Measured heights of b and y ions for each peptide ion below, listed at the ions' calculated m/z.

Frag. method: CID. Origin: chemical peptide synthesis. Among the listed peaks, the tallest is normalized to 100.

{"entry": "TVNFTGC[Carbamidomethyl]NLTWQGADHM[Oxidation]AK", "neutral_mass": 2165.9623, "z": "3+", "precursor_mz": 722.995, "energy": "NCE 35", "mz": [315.166,462.235,563.282,694.325,774.340,802.851,853.375,901.899,926.909,975.417,983.930], "height": [2,2,2,1,3,21,34,1,17,8,100], "ion": ["b3","b4","b5","y12(2+)","y13(2+)","y14(2+)","y15(2+)","b16(2+)","y16(2+)","b17(2+)","y17(2+)"]}

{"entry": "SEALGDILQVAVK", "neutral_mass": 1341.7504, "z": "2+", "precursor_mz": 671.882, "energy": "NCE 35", "mz": [217.082,246.181,288.119,317.218,401.203,416.287,443.274,458.225,528.327,544.345,563.845,573.251,657.429,686.336,770.513,799.420,885.540,927.478,942.562,1026.547,1055.646,1097.584,1126.683,1196.652], "height": [15,12,35,15,19,19,2,4,4,33,28,10,42,13,15,18,19,14,100,16,20,20,13,18], "ion": ["b2","y2","b3","y3","b4","y4","y8(2+)","b5","y10(2+)","y5","y11(2+)","b6","y6","b7","y7","b8","y8","b9","y9","b10","y10","b11","y11","b12"]}

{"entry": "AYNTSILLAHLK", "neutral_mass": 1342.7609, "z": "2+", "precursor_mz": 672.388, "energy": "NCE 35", "mz": [235.108,260.197,349.151,397.256,450.198,468.293,498.316,555.338,581.377,599.335,636.869,650.314,694.461,763.398,807.545,876.483,894.577,947.520,995.625,1084.579,1109.668,1197.663], "height": [6,9,5,25,13,71,4,62,56,1,13,8,100,9,67,14,73,9,44,20,37,18], "ion": ["b2","y2","b3","y3","b4","y4","y9(2+)","y10(2+)","y5","b11(2+)","y11(2+)","b6","y6","b7","y7","b8","y8","b9","y9","b10","y10","b11"]}

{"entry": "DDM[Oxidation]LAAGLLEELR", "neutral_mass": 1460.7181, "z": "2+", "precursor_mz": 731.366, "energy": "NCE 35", "mz": [288.203,378.097,417.246,486.280,491.181,542.822,546.288,562.218,616.339,633.255,659.372,673.853,690.276,772.456,803.360,829.478,900.515,916.444,971.552,1045.487,1084.636,1174.530,1287.614], "height": [10,14,17,1,10,2,48,34,24,53,49,22,21,18,36,100,76,37,43,17,11,9,14], "ion": ["y2","b3","y3","y9(2+)","b4","y10(2+)","y4","b5","y11(2+)","b6","y5","y12(2+)","b7","y6","b8","y7","y8","b9","y9","b10","y10","b11","b12"]}

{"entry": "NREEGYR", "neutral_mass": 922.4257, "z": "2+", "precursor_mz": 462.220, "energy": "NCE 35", "mz": [175.119,271.151,338.182,375.164,395.204,400.194,405.199,524.246,529.237,586.258,653.289,749.321], "height": [36,14,14,21,100,36,43,57,86,21,57,79], "ion": ["y1","b2","y2","b6(2+)","y3","b3","y6(2+)","y4","b4","b5","y5","b6"]}